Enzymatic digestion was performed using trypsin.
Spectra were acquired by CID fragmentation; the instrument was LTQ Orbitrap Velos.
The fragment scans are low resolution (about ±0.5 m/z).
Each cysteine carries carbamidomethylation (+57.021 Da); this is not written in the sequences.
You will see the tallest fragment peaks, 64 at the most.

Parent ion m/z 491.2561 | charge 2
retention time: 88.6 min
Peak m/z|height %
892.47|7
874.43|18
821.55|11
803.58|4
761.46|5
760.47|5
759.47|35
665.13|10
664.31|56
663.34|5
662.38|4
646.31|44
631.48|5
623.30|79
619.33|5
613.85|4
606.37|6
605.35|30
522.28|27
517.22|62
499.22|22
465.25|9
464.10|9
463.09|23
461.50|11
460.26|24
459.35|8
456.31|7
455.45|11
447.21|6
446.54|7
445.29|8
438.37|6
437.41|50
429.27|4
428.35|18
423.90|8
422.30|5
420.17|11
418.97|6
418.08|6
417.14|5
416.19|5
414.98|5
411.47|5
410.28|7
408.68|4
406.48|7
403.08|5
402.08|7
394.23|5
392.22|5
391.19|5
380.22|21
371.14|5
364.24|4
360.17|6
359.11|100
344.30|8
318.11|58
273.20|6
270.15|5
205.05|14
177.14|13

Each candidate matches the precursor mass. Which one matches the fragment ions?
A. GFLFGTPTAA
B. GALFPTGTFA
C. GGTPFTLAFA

Answer: A
b and y ions with a match: 11 for A, 1 for B and 3 for C.

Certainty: high, 99%
Fragment ions:
177.14 → a2+
205.05 → b2+
318.11 → b3+
359.11 → y4+
360.17 → y4+ M+1
447.21 → b4-H2O+
460.26 → y5+
465.25 → b4+
499.22 → y6-H2O+
517.22 → y6+
522.28 → b5+
605.35 → b6-H2O+
606.37 → b6-H2O+ M+1
623.30 → b6+
664.31 → y7+
665.13 → y7+ M+1
874.43 → b9-H2O+
892.47 → b9+